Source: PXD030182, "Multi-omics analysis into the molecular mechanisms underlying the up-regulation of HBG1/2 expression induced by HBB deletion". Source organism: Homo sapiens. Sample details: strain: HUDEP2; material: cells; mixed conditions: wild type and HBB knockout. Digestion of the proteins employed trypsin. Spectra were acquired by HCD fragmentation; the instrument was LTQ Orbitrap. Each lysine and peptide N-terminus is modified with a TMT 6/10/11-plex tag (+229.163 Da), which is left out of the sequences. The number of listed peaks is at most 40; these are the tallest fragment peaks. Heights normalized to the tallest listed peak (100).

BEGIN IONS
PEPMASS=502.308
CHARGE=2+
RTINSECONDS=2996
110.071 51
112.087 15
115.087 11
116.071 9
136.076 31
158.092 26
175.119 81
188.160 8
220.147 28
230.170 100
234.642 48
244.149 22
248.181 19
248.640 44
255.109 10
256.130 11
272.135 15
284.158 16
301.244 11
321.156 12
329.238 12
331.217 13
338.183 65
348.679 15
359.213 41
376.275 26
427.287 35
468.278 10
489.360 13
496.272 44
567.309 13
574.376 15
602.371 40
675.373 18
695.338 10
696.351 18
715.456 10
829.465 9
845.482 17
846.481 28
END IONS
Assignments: y1 175.12, y6 675.37, b1 329.24, b4 602.37, b5 715.46, y1-17 158.09, y2-17 272.14, a1 301.24, a4 574.38, imm(R-17) 112.09, whole tag 230.17
Rank 1: VSSVLNR
Est. probability: 0.95
Molecular formula: C40[13C]4H79N12[15N]O13
Monoisotopic mass: 1002.6025 Da
Matched intensity: 34%
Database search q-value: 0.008
Protein: Nuclear receptor 2C2-associated protein (NR2C2AP, Q86WQ0)
Organism: Homo sapiens
Order not fixed by the main ion series: S2-V4